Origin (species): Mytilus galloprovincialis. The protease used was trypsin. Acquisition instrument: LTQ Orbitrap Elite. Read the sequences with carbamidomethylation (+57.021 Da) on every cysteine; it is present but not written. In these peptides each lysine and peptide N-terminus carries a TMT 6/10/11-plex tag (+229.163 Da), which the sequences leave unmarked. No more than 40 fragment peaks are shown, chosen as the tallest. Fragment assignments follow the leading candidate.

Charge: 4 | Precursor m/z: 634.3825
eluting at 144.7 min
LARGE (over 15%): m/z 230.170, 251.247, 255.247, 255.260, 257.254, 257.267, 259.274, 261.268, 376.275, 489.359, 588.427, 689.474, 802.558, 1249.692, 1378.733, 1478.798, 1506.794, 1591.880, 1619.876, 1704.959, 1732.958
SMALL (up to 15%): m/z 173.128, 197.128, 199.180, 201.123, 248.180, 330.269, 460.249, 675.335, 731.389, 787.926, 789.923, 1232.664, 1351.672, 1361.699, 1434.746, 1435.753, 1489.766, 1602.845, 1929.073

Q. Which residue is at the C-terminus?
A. That is lysine (K).

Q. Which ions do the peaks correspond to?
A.
- y1 +K, 376.275
- y2 +I, 489.359
- y3 +V, 588.427
- y4 +T, 689.474
- y5 +I, 802.558
- b6, 1249.692
- b7 +E, 1378.733
- b7^3+, 460.249
- b8 +Q, 1506.794
- b9 +L, 1619.876
- b10 +L, 1732.958
- b6-17, 1232.664
- b7-17, 1361.699
- b8-17, 1489.766
- b9-17, 1602.845
- b12-18, 1929.073
- a8, 1478.798
- a9, 1591.880
- a10, 1704.959
- internal TV-28, 173.128
- internal TV, 201.123
- tag ion, 230.170

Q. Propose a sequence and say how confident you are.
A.
#1 DRFEKDEQLLITVIK: 0.99

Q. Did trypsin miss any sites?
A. 2, C-terminal to R2 and K5.